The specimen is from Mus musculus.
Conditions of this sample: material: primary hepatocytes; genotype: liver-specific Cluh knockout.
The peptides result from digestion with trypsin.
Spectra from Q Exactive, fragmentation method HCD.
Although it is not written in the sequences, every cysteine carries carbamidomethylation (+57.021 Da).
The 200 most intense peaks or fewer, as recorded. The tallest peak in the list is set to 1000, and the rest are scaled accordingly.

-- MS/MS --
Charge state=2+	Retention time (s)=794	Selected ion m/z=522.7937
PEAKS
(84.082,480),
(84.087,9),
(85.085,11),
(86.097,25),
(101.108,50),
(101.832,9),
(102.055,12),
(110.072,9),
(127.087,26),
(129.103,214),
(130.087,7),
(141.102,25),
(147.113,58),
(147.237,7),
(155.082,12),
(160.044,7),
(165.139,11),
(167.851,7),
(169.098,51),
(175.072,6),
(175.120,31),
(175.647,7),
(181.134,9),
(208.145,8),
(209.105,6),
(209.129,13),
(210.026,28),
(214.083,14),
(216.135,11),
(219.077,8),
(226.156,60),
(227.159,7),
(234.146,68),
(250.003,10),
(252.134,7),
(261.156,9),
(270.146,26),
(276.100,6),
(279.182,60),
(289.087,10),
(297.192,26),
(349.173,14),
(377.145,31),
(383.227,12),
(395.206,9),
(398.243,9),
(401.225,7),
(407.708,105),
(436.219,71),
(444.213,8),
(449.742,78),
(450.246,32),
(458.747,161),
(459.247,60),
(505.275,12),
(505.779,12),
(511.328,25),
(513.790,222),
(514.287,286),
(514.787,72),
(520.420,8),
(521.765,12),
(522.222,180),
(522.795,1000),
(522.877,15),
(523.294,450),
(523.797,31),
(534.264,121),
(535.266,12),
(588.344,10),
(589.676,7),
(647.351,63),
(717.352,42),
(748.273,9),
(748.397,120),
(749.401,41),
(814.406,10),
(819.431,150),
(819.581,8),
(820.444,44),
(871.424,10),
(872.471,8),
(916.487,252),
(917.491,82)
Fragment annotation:
* 175.120 = y(1) +R
* 534.264 = y(5)
* 647.351 = y(6) +L
* 748.397 = y(7) +T
* 819.431 = y(8) +A
* 916.487 = y(9) +P
* 458.747 = y(9)(2+)
* 226.156 = b(2) +KP
* 297.192 = b(3) +A
* 398.243 = b(4) +T
* 511.328 = b(5) +L
* 449.742 = y(9)-H2O(2+)
* 208.145 = b(2)-H2O
* 209.129 = b(2)-NH3
* 279.182 = b(3)-H2O
* 101.108 = a(1)
* 513.790 = precursor-H2O(2+)
* 514.287 = precursor-NH3(2+)
* 522.795 = precursor(2+)
* 141.102 = PA-CO internal
* 169.098 = PA internal
* 252.134 = PAT-H2O internal
* 270.146 = PAT internal
* 383.227 = PATL internal
* 84.082 = immonium K-NH3
* 86.097 = immonium L/I
* 85.085 = immonium K-NH3 isotope
* 227.159 = b(2) isotope
* 450.246 = y(9)-H2O(2+) isotope
* 459.247 = y(9)(2+) isotope
* 514.787 = precursor-NH3(2+) isotope
* 523.294 = precursor(2+) isotope
* 523.797 = precursor(2+) 2nd isotope
* 535.266 = y(5) isotope
* 749.401 = y(7) isotope
* 917.491 = y(9) isotope
Peptide call: KPATLGSNTR [firm]
PTMs: none
Calculated mass: 1043.5724 Da
Error: +0.5 ppm
Matched intensity: 77%
Bond coverage: 6 of 9
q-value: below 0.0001
Protein match: UDP-glucuronosyltransferase 2A3 (Ugt2a3, Q8BWQ1)
Protein positions: 343-352
Species: Mus musculus